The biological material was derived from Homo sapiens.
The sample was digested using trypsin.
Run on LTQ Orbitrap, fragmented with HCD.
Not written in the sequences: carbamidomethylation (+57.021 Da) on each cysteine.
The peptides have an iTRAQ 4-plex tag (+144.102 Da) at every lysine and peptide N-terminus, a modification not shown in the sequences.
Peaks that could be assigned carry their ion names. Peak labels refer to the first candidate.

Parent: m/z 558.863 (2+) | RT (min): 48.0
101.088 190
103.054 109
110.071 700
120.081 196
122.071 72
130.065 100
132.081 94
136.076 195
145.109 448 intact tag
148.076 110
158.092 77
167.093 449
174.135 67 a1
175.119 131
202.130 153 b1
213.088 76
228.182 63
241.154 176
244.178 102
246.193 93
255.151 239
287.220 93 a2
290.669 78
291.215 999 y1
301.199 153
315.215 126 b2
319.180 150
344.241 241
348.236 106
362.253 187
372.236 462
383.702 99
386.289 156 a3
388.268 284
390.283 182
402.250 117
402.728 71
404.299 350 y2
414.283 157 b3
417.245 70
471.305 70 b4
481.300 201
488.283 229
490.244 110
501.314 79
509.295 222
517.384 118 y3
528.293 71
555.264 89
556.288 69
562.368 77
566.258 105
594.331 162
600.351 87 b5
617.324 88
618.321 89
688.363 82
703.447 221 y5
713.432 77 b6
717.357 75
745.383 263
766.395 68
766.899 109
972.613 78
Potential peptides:
1) GLVGEIIK, high, 99%
Modified residues: only the fixed ones
Formula: C46[13C]6H93N11[15N]2O13
Matched intensity: 29%
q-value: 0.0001
Precursor neutral mass: 1115.711 Da
Order taken from the database: none